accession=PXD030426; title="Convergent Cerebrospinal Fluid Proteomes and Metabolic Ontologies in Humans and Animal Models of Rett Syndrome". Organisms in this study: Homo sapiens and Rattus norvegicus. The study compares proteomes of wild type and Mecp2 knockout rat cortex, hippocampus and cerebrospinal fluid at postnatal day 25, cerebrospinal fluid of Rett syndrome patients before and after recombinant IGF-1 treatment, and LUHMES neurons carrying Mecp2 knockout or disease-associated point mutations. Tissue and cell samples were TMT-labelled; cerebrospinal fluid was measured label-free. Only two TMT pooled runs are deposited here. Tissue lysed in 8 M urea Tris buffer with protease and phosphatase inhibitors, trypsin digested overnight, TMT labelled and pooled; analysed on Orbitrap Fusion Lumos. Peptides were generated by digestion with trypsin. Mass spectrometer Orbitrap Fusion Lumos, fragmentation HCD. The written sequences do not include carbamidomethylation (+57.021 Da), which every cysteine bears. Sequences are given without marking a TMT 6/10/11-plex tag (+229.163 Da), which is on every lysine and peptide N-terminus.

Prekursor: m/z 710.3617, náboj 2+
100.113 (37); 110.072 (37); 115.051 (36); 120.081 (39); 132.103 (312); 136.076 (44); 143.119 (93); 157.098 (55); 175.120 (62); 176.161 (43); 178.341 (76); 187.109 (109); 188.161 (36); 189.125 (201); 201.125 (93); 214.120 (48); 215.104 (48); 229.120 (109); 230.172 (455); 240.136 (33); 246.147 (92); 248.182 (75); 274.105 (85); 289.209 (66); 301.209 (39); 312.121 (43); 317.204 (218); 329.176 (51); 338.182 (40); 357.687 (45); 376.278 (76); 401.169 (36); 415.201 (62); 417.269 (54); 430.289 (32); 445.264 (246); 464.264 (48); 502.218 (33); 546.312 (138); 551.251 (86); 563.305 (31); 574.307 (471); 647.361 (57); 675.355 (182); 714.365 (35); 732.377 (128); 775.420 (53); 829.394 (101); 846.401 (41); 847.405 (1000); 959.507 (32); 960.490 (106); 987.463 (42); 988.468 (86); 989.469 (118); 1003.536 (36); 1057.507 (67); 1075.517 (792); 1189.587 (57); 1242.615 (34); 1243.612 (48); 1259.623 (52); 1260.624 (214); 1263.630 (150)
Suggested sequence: SQETGDLDVGGL, almost certain
Theoretical neutral mass: 1418.7092 Da
Mass error: -0.2 ppm
Matched intensity: 72%
Bond coverage: 11 of 11
Protein: Fibulin-1 (FBLN1, P23142)
Position in protein: 147-158
Neutral mass: 1418.709 Da
Residues whose order the peaks leave open: none
Matched peaks:
100.113 (37) = ?; 110.072 (37) = ?; 115.051 (36) = internal GG; 120.081 (39) = ?; 132.103 (312) = y_1; 136.076 (44) = ?; 143.119 (93) = ?; 157.098 (55) = internal VG; 175.120 (62) = ?; 176.161 (43) = ?; 178.341 (76) = ?; 187.109 (109) = internal DV-CO; 188.161 (36) = ?; 189.125 (201) = y_2; 201.125 (93) = internal DL-CO; 214.120 (48) = internal VGG; 215.104 (48) = internal DV; 229.120 (109) = internal DL; 230.172 (455) = whole tag; 240.136 (33) = ?; 246.147 (92) = y_3; 248.182 (75) = ?; 274.105 (85) = internal TGD; 289.209 (66) = a_1; 301.209 (39) = ?; 312.121 (43) = ?; 317.204 (218) = b_1; 329.176 (51) = ?; 338.182 (40) = ?; 357.687 (45) = ?; 376.278 (76) = ?; 401.169 (36) = internal GDLD; 415.201 (62) = ?; 417.269 (54) = a_2; 430.289 (32) = ?; 445.264 (246) = b_2; 464.264 (48) = ?; 502.218 (33) = ?; 546.312 (138) = a_3; 551.251 (86) = ?; 563.305 (31) = ?; 574.307 (471) = b_3; 647.361 (57) = a_4; 675.355 (182) = b_4; 714.365 (35) = b_5-H2O; 732.377 (128) = b_5; 775.420 (53) = ?; 829.394 (101) = b_6-H2O; 846.401 (41) = ?; 847.405 (1000) = b_6; 959.507 (32) = ?; 960.490 (106) = b_7; 987.463 (42) = ?; 988.468 (86) = ?; 989.469 (118) = ?; 1003.536 (36) = ?; 1057.507 (67) = b_8-H2O; 1075.517 (792) = b_8; 1189.587 (57) = ?; 1242.615 (34) = ?; 1243.612 (48) = ?; 1259.623 (52) = ?; 1260.624 (214) = ?; 1263.630 (150) = ?